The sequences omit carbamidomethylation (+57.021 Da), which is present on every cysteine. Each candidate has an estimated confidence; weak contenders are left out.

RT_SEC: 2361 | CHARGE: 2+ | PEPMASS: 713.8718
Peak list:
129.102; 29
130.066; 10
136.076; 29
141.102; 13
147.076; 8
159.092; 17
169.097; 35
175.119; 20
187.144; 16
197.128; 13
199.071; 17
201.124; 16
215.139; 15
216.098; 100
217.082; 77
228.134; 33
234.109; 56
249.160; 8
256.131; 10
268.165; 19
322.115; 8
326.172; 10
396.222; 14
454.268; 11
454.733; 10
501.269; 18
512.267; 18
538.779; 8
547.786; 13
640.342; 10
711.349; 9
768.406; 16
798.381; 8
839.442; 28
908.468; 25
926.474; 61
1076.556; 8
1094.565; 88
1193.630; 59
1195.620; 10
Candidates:
#1 KPIDWGAASPAVQS, confident, 99%
Modifications: none
Formula: C64H99N17O20
Monoisotopic mass: 1425.7252 Da
Share of listed intensity explained: 78%
Backbone bonds with an ion: 8 of 13
Protein match: Gamma-crystallin S (CRYGS, P22914)
Protein positions: 159-172
Observed mass: 1425.729 Da
Peptide ends: one end was not made by the enzyme
Order not fixed by the main ion series: K1-D4, G6-A7, Q13-S14
Peaks accounted for:
141.102 int PA-CO
159.092 imm(W)
169.097 int PA
216.098 y2-H2O
217.082 y2-NH3
228.134 int VQ
234.109 y2
256.131 int ASP
268.165 int PAV
326.172 int PID
396.222 int PAVQ
454.268 b4
454.733 b9-H2O++
501.269 y5
512.267 b10++
538.779 b11-H2O++
547.786 b11++
640.342 b5
768.406 b7
839.442 b8
908.468 b9-H2O
926.474 b9
1076.556 b11-H2O
1094.565 b11
1193.630 b12

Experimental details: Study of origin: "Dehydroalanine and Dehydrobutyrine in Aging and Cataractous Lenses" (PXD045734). Sample: Homo sapiens. The sample: material: lens fiber cells; extract: urea-insoluble fraction; lens region: outer nucleus. Digestion: trypsin. Setup: Q Exactive, HCD.